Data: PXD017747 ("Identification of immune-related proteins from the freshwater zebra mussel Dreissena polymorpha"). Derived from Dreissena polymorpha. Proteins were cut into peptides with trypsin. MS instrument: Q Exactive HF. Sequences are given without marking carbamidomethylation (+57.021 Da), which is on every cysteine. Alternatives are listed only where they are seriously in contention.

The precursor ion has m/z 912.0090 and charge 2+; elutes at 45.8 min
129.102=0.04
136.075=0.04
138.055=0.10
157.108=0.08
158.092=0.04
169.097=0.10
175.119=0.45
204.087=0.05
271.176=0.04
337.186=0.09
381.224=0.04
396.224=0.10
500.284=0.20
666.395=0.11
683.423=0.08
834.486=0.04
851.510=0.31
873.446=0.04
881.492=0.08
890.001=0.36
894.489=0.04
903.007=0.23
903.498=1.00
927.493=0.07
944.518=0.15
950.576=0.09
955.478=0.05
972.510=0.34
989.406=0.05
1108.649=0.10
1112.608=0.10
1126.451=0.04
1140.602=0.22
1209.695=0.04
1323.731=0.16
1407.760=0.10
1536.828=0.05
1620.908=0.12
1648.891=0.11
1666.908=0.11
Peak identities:
y1 175.119
y6 683.423
y8 851.510
y9 950.576
y11 1108.649
y12 1209.695
y13 1323.731
y16 1666.908
b4 500.284
b8 873.446
b9 972.510
b11 1140.602
b14 1407.760
b16 1648.891
y1-H2O 157.108
y1-NH3 158.092
y2-NH3 271.176
y6-NH3 666.395
y8-NH3 834.486
b9-NH3 955.478
a9 944.518
a11 1112.608
a16 1620.908
parent-H2O(2+) 903.007
parent-NH3(2+) 903.498
int PA 169.097
int PAPA 337.186
int PAVQ 396.224
Top candidate: RTIENTGTVPAPAVQIR
Certainty: 99%
Modified residues: none | Molecular formula: C78H135N25O25 | Error: -1.5 ppm | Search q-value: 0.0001 | Protein match: Uncharacterized protein (DPMN_108189, A0A9D4QKP6) | Organism: Dreissena polymorpha | Observed mass: 1822.003 Da | Order taken from the database: T2-E4, G7-T8, P10-A11, P12-V14, Q15-I16